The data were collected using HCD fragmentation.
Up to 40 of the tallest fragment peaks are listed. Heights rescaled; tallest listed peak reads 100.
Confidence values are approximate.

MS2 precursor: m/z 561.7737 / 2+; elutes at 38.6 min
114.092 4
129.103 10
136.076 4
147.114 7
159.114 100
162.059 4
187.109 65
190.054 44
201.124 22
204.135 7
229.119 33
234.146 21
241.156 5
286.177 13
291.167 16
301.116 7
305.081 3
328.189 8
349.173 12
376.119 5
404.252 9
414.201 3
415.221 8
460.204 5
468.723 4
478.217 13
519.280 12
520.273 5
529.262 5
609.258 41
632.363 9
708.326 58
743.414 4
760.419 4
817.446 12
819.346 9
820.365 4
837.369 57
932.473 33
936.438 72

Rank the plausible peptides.
- SVVEVMEDSK: almost certain, 99%

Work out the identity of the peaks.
{"y1-H2O": 129.10, "y1": 147.11, "a2": 159.11, "b2": 187.11, "int VE-CO": 201.12, "int VE": 229.12, "y2": 234.15, "b3": 286.18, "int VVE": 328.19, "y3": 349.17, "int MED": 376.12, "b4": 415.22, "y4-H2O": 460.20, "y8^2": 468.72, "y4": 478.22, "y5": 609.26, "y6": 708.33, "y7": 837.37, "y8": 936.44}

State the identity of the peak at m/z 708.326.
Ion: y6. m/z: 708.326. Corresponds to the last 6 residues (VMEDSK), charge 1+.

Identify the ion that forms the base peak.
The ion a2 accounts for m/z 159.114: the first 2 residues (SV), charge 1+, minus CO.

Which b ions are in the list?
b2, b3 and b4.